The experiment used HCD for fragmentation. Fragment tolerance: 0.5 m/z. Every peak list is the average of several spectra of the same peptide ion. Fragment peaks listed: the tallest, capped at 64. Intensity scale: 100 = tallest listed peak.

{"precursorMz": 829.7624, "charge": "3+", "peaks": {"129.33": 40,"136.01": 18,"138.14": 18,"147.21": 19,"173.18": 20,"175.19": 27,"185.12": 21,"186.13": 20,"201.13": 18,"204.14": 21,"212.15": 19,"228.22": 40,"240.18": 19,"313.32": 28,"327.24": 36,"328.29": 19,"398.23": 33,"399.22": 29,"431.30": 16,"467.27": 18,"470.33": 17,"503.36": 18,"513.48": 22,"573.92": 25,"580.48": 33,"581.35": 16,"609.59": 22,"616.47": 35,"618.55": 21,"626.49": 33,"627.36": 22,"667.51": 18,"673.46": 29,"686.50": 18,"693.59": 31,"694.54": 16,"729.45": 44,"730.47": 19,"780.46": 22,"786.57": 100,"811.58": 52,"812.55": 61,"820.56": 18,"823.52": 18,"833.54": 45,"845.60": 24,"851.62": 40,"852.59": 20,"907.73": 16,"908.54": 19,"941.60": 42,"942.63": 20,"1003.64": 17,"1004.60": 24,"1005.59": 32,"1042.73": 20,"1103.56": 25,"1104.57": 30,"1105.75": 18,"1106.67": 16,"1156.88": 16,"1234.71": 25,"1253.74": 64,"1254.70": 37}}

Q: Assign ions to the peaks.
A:
y1: 147.21
a2: 173.18
b2: 201.13
b4: 467.27
b5: 580.48
b5 13C: 581.35
y5: 616.47
b6: 693.59
b6 13C: 694.54
y6: 729.45
y6 13C: 730.47
b7: 780.46
b8-H2O: 833.54
y16-H2O++: 845.60
b8: 851.62
b8 13C: 852.59
y8: 941.60
y8 13C: 942.63
y9 or b20++: 1042.73
b12: 1234.71
y11: 1253.74
y11 13C: 1254.70

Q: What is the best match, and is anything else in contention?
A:
* SLEHLISAPSAQPNTPDLPDEKK: confident, 99%